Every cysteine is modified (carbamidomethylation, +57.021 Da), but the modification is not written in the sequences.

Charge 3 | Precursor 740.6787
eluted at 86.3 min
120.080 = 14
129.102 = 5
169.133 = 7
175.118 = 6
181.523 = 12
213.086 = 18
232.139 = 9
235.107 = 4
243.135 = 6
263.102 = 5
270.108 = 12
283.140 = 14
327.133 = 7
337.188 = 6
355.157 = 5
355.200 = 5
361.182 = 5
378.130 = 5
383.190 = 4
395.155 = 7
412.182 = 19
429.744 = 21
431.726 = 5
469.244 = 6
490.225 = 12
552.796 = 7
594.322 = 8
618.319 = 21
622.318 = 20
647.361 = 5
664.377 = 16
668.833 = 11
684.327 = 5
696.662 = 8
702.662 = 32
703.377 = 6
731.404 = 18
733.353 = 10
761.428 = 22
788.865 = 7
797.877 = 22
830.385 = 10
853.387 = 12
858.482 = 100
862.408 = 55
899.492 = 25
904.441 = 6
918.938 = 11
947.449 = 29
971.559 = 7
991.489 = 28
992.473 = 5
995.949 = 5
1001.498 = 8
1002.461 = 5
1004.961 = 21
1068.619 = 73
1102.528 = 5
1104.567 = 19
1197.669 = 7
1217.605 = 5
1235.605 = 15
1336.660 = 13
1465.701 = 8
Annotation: 175.118 y1, 232.139 y2, 270.108 int GPD, 327.133 b4, 361.182 y3, 383.190 int PDGL, 431.726 y7++, 490.225 y4, 618.319 y5, 668.833 y11++, 702.662 y18+++, 731.404 y6, 733.353 y12++, 788.865 y13-H2O++, 797.877 y13++, 853.387 y14-H2O++, 918.938 y15++, 947.449 y16++, 991.489 y8, 995.949 y17-H2O++, 1004.961 y17++, 1104.567 y9, 1217.605 y10-H2O, 1235.605 y10, 1336.660 y11, 1465.701 y12
Call: GGPDGLEEETMLEMLKEEGR (0.99)
Chemical formula: C91H150N24O36S2
Monoisotopic mass: 2219.0086 Da
Share of listed intensity explained: 38%

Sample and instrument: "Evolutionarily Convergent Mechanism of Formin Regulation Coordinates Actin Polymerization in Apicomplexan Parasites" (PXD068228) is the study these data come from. The sample comes from Toxoplasma gondii ME49. Experimental condition: strain: ME49; extract: in-gel tryptic digest. Digested with trypsin. For these measurements the instrument was Orbitrap Eclipse.